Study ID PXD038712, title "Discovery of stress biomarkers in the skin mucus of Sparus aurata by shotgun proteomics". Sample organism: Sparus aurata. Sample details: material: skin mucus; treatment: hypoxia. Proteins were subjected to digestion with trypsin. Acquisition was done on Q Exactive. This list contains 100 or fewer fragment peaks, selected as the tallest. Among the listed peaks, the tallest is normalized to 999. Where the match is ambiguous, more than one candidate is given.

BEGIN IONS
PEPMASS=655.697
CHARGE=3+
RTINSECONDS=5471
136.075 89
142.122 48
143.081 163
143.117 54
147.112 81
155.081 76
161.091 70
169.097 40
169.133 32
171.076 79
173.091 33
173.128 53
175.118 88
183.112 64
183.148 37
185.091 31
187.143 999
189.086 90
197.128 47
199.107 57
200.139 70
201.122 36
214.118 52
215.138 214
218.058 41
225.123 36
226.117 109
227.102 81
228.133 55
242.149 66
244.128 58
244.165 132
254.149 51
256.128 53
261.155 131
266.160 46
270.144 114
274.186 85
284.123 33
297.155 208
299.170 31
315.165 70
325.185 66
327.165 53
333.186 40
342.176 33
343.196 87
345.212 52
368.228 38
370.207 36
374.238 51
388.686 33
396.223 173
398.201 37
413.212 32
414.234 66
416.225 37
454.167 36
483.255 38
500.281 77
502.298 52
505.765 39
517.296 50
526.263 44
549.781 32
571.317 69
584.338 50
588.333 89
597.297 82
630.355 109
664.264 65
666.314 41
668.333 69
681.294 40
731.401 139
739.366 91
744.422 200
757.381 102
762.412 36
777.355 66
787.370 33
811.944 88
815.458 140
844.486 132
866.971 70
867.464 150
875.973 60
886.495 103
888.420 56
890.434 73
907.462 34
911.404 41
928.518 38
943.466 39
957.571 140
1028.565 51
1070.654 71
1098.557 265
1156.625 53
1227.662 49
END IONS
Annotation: 147.11 = y1+; 261.16 = y2+; 374.24 = y3+; 502.30 = y5+; 630.36 = y7+; 731.40 = y8+; 844.49 = y9+; 957.57 = y10+; 1070.65 = y11+; 762.41 = y15++; 811.94 = y16++; 875.97 = y17++; 215.14 = b2+; 343.20 = b3+; 244.13 = y2-NH3+; 414.23 = y9-NH3++; 866.97 = y17-H2O++; 867.46 = y17-NH3++; 197.13 = b2-H2O+; 325.19 = b3-H2O+; 187.14 = a2+; 242.15 = int. GAL; 299.17 = int. ALN; 454.17 = int. DNSH
Peptide: TIQVDNSHIILTGAGALNK
Assignment confidence: 99%
Not ruled out: none close
Modifications: none | Molecular formula: C85H145N25O28 | Theoretical neutral mass: 1964.0691 Da | Explained intensity: 37% | Cleavages seen: 12 of 18 | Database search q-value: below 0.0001 | From protein: acetyl-CoA carboxylase (ACACA, A0A671UZ66) | Protein positions: 1858-1876 | Measured neutral mass: 1964.069 Da | Residues whose order the peaks leave open: T1-I2, D5-H8, G13-A14, G15-A16